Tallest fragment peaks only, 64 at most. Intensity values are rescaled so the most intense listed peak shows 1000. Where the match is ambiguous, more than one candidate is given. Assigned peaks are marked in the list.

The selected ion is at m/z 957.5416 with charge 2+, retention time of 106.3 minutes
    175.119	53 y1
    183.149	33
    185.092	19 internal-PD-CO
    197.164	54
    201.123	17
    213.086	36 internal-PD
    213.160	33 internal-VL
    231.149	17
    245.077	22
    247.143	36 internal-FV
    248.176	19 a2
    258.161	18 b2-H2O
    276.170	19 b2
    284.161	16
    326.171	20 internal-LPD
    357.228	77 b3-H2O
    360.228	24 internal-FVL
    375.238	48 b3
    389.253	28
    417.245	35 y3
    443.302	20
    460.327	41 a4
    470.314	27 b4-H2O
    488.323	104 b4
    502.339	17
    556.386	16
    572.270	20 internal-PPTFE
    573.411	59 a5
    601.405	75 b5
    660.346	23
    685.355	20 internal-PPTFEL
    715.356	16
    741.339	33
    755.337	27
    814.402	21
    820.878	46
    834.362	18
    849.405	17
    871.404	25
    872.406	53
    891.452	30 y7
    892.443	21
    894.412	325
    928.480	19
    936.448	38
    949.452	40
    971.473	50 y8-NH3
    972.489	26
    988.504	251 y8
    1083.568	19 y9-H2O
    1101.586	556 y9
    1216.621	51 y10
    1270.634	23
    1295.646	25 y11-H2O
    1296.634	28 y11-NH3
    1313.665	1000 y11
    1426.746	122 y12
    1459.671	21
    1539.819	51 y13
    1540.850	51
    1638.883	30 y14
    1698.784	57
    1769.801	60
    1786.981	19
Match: KFVLLPDLPPTFELER, very high
Mods: none
Matched intensity: 71%
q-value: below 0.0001

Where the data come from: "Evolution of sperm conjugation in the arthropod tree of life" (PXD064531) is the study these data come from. Experimental condition: organism: Cuerna striata; material: spermatostyles (pooled from several males); extract: SDS-PAGE gel slice, in-gel tryptic digest; fraction: gel slice 4. Cleaved with trypsin. Note that the instrument was Orbitrap Fusion Lumos.